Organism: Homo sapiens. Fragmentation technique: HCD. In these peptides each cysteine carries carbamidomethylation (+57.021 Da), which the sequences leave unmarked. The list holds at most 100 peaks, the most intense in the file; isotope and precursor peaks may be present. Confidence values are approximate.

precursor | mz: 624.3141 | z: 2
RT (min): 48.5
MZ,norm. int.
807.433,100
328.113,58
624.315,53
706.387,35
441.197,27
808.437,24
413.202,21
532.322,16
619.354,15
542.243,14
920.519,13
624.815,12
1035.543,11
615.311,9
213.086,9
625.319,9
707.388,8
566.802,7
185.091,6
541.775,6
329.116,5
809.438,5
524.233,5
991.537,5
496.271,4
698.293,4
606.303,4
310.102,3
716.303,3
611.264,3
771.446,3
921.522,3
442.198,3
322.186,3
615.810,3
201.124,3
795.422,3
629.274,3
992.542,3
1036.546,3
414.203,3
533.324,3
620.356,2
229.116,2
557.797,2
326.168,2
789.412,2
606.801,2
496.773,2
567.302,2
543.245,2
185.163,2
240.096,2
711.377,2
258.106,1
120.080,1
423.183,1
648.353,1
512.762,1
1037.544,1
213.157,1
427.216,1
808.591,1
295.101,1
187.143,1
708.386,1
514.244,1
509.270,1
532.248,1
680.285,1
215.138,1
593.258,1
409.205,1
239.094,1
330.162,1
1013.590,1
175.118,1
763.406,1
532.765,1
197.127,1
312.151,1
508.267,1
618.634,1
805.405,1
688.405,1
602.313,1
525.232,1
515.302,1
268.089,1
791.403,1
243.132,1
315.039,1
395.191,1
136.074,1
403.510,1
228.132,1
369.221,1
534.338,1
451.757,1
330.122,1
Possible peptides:
1) DPDITSSPIRF (confidence 0.99)
Chemical formula: C55H86N14O19
Calculated mass: 1246.6194 Da
Matched intensity: 91%
Backbone bonds with an ion: 9 of 10
Taxon: Homo sapiens
Observed mass: 1246.614 Da
Stretches of unproven order: P8-I9
Annotated peaks: 322.186 [y2]; 532.322 [y4]; 619.354 [y5]; 706.387 [y6]; 807.433 [y7]; 920.519 [y8]; 1035.543 [y9]; 566.802 [y10++]; 213.086 [b2]; 328.113 [b3]; 441.197 [b4]; 542.243 [b5]; 629.274 [b6]; 716.303 [b7]; 541.775 [b10++]; 451.757 [y8-H2O++]; 509.270 [y9-H2O++]; 557.797 [y10-H2O++]; 310.102 [b3-H2O]; 423.183 [b4-H2O]; 524.233 [b5-H2O]; 611.264 [b6-H2O]; 698.293 [b7-H2O]; 532.765 [b10-H2O++]; 185.091 [a2]; 413.202 [a4]; 615.311 [prec-H2O++]; 624.315 [prec++]; 187.143 [internal IT-CO]; 197.127 [internal IT-H2O]; 201.124 [internal DI-CO]; 215.138 [internal IT]; 229.116 [internal DI]; 326.168 [internal PDI]; 330.162 [internal DIT]; 427.216 [internal PDIT]; 120.080 [immonium F]; 329.116 [b3 13C]; 330.122 [b3 13C2]; 414.203 [a4 13C]; 442.198 [b4 13C]; 525.232 [b5-H2O 13C]; 533.324 [y4 13C]; 543.245 [b5 13C]; 567.302 [y10++ 13C]; 615.810 [prec-H2O++ 13C]; 620.356 [y5 13C]; 624.815 [prec++ 13C]; 625.319 [prec++ 13C2]; 707.388 [y6 13C]; 708.386 [y6 13C2]; 808.437 [y7 13C]; 809.438 [y7 13C2]; 921.522 [y8 13C]; 1036.546 [y9 13C]; 1037.544 [y9 13C2]